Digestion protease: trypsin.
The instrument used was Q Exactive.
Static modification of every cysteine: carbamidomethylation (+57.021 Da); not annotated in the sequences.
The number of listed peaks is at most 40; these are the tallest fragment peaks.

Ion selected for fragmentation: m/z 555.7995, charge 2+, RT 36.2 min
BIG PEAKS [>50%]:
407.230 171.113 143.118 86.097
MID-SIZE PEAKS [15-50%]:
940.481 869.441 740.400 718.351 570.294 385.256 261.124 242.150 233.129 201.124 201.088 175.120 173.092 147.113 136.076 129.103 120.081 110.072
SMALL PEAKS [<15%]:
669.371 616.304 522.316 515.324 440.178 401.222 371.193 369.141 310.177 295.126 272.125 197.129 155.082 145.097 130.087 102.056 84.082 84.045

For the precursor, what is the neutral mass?
That works out to 1109.584 Da: (m/z − 1.00728) × 2.

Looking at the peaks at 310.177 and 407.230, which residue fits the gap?
The two peaks differ by 97.053; this matches proline (P), residue mass 97.053.

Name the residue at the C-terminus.
The residue is lysine (K).

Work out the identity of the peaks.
[(84.045, "immonium E-H2O"), (84.082, "immonium K-NH3"), (86.097, "immonium L/I"), (102.056, "immonium E"), (129.103, "y1-H2O"), (130.087, "y1-NH3"), (136.076, "immonium Y"), (143.118, "a2"), (147.113, "y1"), (171.113, "b2"), (173.092, "internal AE-CO"), (201.088, "internal AE"), (233.129, "internal YP-CO"), (242.150, "b3"), (261.124, "internal YP"), (272.125, "internal AEA"), (310.177, "y2"), (371.193, "b4"), (407.230, "y3"), (570.294, "y4"), (740.400, "y6"), (869.441, "y7"), (940.481, "y8")]

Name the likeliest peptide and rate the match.
- GLAEAVYPYK (90%)

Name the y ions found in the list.
y1, y2, y3, y4, y6, y7 and y8.